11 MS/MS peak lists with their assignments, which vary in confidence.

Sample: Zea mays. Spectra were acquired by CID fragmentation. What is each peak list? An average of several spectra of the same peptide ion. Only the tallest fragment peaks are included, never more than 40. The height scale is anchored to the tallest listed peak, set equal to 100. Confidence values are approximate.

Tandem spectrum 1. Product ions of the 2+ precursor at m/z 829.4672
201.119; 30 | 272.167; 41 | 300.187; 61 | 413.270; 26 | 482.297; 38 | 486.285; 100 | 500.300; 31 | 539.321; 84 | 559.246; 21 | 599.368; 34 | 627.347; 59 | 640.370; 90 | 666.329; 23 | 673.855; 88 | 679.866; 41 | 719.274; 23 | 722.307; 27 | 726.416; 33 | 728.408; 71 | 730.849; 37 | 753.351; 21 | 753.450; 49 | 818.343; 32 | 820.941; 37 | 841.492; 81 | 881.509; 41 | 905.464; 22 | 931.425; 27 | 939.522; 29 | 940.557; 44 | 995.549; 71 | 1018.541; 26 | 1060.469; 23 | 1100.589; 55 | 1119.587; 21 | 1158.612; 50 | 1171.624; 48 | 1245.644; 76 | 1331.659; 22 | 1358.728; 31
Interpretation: SLVLSYNQLTGPIPR - 99%
Formula: C75H124N20O22
Matched intensity: 49%
Backbone bonds with an ion: 11 of 14
Peak annotations:
201.119	b2
272.167	y2
300.187	b3
413.270	b4
482.297	y4
500.300	b5
539.321	y5
640.370	y6
679.866	y12++
753.450	y7
820.941	parent-NH3++
881.509	y8
905.464	b8
995.549	y9
1018.541	b9
1119.587	b10
1158.612	y10
1245.644	y11
1358.728	y12

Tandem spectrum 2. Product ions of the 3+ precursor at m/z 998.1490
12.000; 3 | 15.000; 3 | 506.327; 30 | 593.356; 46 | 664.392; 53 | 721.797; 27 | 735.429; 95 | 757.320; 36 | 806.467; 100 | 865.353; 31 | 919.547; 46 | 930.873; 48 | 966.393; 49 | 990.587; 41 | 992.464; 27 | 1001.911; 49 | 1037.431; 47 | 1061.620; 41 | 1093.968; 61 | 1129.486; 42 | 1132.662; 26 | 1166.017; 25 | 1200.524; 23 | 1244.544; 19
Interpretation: RPVTEC[Carbamidomethyl]HSC[Carbamidomethyl]SDLASEMAAALAAASIVFK - 90%
Formula: C126H206N36O42S3
Matched intensity: 95%
Backbone bonds with an ion: 12 of 27
Peak annotations:
506.327	y4
593.356	y5
664.392	y6
721.797	b12++
735.429	y7
757.320	b13++
806.467	y8
865.353	b15++
919.547	y9
930.873	b16++
966.393	b17++
990.587	y10
992.464	parent-NH3+++
1001.911	b18++
1037.431	b19++
1061.620	y11
1093.968	b20++
1129.486	b21++
1132.662	y12
1200.524	b23++

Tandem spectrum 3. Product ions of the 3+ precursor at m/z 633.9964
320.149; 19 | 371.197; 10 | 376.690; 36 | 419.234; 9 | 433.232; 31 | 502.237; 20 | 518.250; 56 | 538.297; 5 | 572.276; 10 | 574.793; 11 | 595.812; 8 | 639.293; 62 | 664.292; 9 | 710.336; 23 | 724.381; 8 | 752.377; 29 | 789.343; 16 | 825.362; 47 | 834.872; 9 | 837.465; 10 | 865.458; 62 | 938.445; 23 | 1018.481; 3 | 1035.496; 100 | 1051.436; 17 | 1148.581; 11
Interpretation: RVDMHLLPLDASEFTR - 99%
Formula: C83H134N24O25S
Matched intensity: 89%
Backbone bonds with an ion: 8 of 15
Peak annotations:
320.149	b5++
371.197	b3
376.690	b6++
433.232	b7++
502.237	b4
518.250	y9++
538.297	b9++
574.793	y10++
595.812	b10++
639.293	b5
710.336	y6
724.381	a6
752.377	b6
825.362	y7
837.465	a7
865.458	b7
938.445	y8
1035.496	y9
1148.581	y10

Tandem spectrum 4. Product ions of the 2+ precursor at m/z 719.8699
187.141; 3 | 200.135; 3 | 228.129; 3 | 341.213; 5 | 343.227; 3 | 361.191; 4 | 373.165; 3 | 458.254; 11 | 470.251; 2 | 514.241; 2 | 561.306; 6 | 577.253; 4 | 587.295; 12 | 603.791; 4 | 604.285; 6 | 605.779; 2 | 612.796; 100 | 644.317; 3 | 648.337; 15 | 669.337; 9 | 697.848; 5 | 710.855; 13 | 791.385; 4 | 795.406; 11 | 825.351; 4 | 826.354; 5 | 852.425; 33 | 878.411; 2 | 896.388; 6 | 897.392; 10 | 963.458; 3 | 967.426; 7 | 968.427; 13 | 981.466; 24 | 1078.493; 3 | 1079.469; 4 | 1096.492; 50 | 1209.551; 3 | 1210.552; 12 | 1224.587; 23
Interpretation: TIKDEGFSSLWR - 99%
Formula: C65H99N17O20
Matched intensity: 79%
Backbone bonds with an ion: 9 of 11
Peak annotations:
187.141	a2
343.227	b3
361.191	y2
373.165	internal KDE
458.254	b4
561.306	y4
587.295	b5
603.791	y10-H2O++
604.285	y10-NH3++
612.796	y10++
644.317	b6
648.337	y5
669.337	y11++
710.855	parent-H2O++
791.385	b7
795.406	y6
852.425	y7
878.411	b8
963.458	y8-H2O
981.466	y8
1079.469	y9-NH3
1096.492	y9
1224.587	y10

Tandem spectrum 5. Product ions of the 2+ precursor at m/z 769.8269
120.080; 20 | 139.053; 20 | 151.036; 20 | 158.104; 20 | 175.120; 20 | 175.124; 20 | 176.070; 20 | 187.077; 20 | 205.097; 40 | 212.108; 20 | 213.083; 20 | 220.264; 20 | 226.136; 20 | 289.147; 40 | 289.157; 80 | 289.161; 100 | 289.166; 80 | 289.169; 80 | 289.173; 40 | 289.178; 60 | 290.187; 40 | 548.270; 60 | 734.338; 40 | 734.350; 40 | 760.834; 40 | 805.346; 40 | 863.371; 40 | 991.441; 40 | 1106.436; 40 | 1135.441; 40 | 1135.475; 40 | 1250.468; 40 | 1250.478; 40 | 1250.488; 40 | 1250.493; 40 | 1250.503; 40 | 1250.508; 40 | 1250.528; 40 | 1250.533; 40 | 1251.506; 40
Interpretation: [Acetyl]-SFRDQESGGEDGGR - 99%
Formula: C60H91N21O27
Matched intensity: 24%
Backbone bonds with an ion: 6 of 13
Peak annotations:
120.080	imm F
175.120	y1
289.161	y3
760.834	parent-H2O++
805.346	b6
863.371	y9
1106.436	y11
1135.475	b10
1250.493	b11

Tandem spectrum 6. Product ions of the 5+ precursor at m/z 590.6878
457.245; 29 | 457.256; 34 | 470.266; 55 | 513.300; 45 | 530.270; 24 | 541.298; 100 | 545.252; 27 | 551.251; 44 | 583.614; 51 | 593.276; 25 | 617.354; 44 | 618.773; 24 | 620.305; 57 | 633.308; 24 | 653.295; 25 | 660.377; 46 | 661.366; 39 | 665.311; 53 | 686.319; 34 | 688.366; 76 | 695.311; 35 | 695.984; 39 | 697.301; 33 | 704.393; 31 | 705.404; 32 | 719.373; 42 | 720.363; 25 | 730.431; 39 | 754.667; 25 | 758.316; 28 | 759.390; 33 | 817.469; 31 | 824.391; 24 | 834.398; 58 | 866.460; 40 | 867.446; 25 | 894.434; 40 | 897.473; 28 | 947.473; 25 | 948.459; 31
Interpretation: REIAAFFAHATHETGHFC[Carbamidomethyl]YISEINK - 60%; else anything else - 40%
Peak annotations:
470.266	b4
513.300	a5
541.298	b5
660.377	a6
688.366	b6
695.311	b18+++
754.667	y19+++
866.460	y7

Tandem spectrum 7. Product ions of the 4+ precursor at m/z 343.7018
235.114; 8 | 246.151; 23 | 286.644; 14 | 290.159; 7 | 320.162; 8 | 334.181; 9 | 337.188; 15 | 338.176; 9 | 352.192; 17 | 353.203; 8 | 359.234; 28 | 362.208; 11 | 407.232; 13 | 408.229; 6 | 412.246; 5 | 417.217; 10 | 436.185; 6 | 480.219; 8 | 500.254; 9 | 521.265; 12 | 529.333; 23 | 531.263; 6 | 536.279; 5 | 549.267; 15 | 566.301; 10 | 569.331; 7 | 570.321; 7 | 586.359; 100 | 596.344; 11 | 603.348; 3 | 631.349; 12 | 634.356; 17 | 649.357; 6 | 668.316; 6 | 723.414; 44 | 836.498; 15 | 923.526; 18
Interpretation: TLHPSIHGGILAR - 99%
Formula: C61H102N20O16
Matched intensity: 70%
Backbone bonds with an ion: 9 of 12
Peak annotations:
235.114	internal HP
246.151	y2
290.159	y11++++
320.162	internal SIH-H2O
334.181	b3-H2O
338.176	internal SIH
352.192	b3
359.234	y3
362.208	y7++
529.333	y5
536.279	b5
549.267	internal PSIHGG
569.331	y6-NH3
570.321	y11-H2O++
586.359	y6
631.349	b6-H2O
649.357	b6
723.414	y7
836.498	y8
923.526	y9

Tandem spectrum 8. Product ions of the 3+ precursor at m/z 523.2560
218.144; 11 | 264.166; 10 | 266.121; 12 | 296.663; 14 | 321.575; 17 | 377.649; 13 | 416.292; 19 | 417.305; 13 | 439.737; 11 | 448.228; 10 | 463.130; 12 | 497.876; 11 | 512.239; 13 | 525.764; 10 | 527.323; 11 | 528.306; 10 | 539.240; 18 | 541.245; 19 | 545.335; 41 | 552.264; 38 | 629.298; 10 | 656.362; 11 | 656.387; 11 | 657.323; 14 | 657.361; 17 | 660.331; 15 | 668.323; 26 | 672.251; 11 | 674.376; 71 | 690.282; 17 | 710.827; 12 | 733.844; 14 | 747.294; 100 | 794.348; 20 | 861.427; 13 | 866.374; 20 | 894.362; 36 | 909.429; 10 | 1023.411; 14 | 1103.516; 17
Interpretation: TMREDGGFEEIKR - 99%
Formula: C65H106N20O23S
Matched intensity: 60%
Backbone bonds with an ion: 8 of 12
Peak annotations:
264.166	y4-H2O++
416.292	y3
439.737	y7++
525.764	y9++
527.323	y4-H2O
528.306	y4-NH3
545.335	y4
656.362	y5-H2O
657.361	y5-NH3
668.323	y11++
672.251	b6-H2O
674.376	y5
690.282	b6
733.844	y12++
747.294	b7
861.427	y7-NH3
866.374	a8
894.362	b8
1023.411	b9

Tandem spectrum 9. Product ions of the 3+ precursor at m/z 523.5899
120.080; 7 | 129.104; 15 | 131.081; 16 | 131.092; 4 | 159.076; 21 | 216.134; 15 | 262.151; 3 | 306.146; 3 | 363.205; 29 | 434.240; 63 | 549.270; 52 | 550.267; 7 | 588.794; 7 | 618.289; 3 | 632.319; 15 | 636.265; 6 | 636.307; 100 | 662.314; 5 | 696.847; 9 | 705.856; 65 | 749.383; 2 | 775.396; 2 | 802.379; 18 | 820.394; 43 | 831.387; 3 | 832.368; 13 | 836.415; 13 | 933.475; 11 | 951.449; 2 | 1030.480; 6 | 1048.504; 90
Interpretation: SAFSKPDSLSDATSR - 99%
Formula: C65H105N19O26
Matched intensity: 93%
Backbone bonds with an ion: 12 of 14
Peak annotations:
120.080	imm F
131.081	a2
159.076	b2
216.134	internal SK
262.151	y2
306.146	b3
363.205	y3
434.240	y4
549.270	y5
550.267	y5 isotope
588.794	y11++
618.289	y6-H2O
632.319	y12++
636.307	y6
696.847	y13-H2O++
705.856	y13++
749.383	y7
802.379	b8-H2O
820.394	b8
836.415	y8
933.475	b9
951.449	y9
1030.480	y10-H2O
1048.504	y10

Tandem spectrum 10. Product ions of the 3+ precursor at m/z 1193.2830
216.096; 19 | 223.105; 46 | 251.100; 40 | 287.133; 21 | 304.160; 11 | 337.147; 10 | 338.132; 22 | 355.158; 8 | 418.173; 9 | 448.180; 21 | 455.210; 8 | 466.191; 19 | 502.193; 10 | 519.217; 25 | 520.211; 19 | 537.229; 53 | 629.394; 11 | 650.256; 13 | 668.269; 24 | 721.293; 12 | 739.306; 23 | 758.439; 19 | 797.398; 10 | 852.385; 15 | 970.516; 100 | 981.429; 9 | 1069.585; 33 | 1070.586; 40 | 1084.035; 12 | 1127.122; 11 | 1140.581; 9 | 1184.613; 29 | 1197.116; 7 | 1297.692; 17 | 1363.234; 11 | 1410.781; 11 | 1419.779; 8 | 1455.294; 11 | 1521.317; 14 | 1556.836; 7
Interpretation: SYSQAMALETLEIR[Deamidated]PDTFILLDVPDELLVER - 99%
Formula: C160H257N37O53S
Matched intensity: 84%
Backbone bonds with an ion: 16 of 30
Peak annotations:
216.096	internal SQ
223.105	a2
251.100	b2
287.133	y2-NH3
304.160	y2
338.132	b3
418.173	internal SQAM
448.180	b4-H2O
455.210	internal PDEL
466.191	b4
519.217	b5-H2O
537.229	b5
629.394	y5
650.256	b6-H2O
668.269	b6
721.293	b7-H2O
739.306	b7
758.439	y6
852.385	b8
970.516	y8
981.429	b9
1069.585	y9
1070.586	y9 isotope
1184.613	y10
1297.692	y11
1410.781	y12
1521.317	y26++
1556.836	y27++

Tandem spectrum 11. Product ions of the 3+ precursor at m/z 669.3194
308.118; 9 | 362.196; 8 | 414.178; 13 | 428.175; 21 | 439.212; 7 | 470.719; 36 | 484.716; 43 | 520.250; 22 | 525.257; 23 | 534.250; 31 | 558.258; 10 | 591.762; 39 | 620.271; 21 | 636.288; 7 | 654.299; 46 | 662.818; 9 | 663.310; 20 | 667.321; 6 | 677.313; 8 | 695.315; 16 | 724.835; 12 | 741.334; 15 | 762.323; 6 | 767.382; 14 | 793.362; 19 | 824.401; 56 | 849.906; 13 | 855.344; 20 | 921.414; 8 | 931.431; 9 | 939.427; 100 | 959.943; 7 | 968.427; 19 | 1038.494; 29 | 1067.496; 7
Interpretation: SGYIHHC[Carbamidomethyl]LVDGLEYNTK - 99%
Formula: C88H132N24O28S
Matched intensity: 86%
Backbone bonds with an ion: 14 of 16
Peak annotations:
308.118	b3
362.196	y3
428.175	b7++
484.716	b8++
525.257	y4
534.250	b9++
558.258	b5
591.762	b10++
620.271	b11++
636.288	y5-H2O
654.299	y5
663.310	parent-H2O+++
667.321	a6
695.315	b6
724.835	y12++
741.334	b13++
767.382	y6
793.362	y13++
824.401	y7
849.906	y14++
855.344	b7
921.414	y8-H2O
931.431	y15++
939.427	y8
959.943	y16++
968.427	b8
1038.494	y9
1067.496	b9